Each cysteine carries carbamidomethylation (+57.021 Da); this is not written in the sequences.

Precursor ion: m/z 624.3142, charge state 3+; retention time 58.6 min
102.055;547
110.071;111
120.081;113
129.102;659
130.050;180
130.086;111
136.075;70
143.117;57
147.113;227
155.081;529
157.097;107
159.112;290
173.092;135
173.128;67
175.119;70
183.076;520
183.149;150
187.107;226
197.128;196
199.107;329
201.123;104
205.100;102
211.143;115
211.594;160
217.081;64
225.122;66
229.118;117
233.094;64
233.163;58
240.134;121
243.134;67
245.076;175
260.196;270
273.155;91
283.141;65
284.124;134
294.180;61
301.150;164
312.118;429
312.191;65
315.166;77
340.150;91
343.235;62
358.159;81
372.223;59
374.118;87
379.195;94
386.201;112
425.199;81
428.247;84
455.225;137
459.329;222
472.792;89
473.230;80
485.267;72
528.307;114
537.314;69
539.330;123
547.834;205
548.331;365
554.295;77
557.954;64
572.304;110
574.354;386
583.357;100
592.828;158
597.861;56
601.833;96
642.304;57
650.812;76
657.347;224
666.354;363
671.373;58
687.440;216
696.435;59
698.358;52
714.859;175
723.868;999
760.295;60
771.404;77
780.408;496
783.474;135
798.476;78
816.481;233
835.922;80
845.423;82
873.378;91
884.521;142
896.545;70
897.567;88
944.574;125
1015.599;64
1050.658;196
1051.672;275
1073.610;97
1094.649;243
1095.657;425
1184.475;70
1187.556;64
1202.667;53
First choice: [Gln->pyro-Glu]-QAELDEEEKEIDAKLK, probability 99%
Mods: cyclisation to pyroglutamate on the N-terminus
Formula: C80H131N19O32
Calculated monoisotopic mass: 1869.9208 Da
Mass error: +0.0 ppm
Explained intensity: 55%
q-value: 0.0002
Stretches of unproven order: Q1-A2, A13-K14
Ion assignments: y12++ = 723.868, y1-H2O = 129.102, immonium E = 102.055, a2 = 155.081, b2 = 183.076, y13++ = 780.408, b3 = 312.118, y5 = 574.354, y11++ = 666.354, y2 = 260.196, y7 = 816.481, y1 = 147.113, y11-H2O++ = 657.347, y4 = 459.329, y6 = 687.440, internal-DE = 245.076, y12-H2O++ = 714.859, y10-H2O++ = 592.828, a3 = 284.124, y8 = 944.574, internal-LD = 229.118, y9-H2O++ = 528.307, y1-NH3 = 130.086, internal-LD-CO = 201.123, y9 = 1073.610, y10++ = 601.833, internal-ELD-H2O = 340.150, y8++ = 472.792, internal-DEE = 374.118, internal-IDAK = 428.247, b4 = 425.199, internal-ELD = 358.159, y14-H2O++ = 835.922, y7-H2O = 798.476, y13-H2O++ = 771.404, internal-DAK = 315.166, y9++ = 537.314, internal-EL = 243.134, internal-EL-H2O = 225.122, internal-DE-CO = 217.081, y10 = 1202.667

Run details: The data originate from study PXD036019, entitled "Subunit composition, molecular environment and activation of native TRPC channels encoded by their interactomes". The study's record names Mus musculus and Rattus norvegicus. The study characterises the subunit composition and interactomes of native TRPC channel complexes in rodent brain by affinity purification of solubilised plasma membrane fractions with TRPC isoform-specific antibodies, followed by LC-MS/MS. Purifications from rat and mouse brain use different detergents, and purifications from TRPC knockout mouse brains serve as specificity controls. Conditions of this sample: material: brain plasma membrane-enriched fraction; genotype: TRPC1 knockout; treatment: affinity purification with anti-TRPC1 antibodies (1A+1B); extract: solubilised in ComplexioLyte CL-91. Cleaved with trypsin.